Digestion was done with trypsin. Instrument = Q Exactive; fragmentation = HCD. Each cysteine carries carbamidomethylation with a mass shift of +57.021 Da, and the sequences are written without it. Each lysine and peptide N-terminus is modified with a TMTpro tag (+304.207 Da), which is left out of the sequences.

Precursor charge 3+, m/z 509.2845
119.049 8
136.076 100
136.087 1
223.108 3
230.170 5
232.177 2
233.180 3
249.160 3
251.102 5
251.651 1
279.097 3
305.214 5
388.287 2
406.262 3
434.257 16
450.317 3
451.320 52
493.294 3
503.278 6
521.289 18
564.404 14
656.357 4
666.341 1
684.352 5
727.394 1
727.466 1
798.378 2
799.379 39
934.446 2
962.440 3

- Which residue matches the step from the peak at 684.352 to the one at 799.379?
  Here the gap is 115.027, a match for aspartate (D) with its residue mass of 115.027.

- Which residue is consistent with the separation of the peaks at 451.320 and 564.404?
  gap=113.084; residue=leucine or isoleucine (L/I); residue mass=113.084

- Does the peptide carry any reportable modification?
  Nope.

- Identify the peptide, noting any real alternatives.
  ESYDYLK
Reliability: 99%
Alternatives: none in contention

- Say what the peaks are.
  - y1, 451.320
- y2, 564.404
- y3, 727.466
- y5++, 503.278
- b1, 434.257
- b2, 521.289
- b3, 684.352
- b4, 799.379
- b5, 962.440
- b3-H2O, 666.341
- a1, 406.262
- a2, 493.294
- a3, 656.357
- a5, 934.446
- internal SY-CO, 223.108
- internal SY, 251.102
- internal YD, 279.097
- immonium Y, 136.076
- tag ion, 305.214

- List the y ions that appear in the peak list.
  y1, y2, y3 and y5.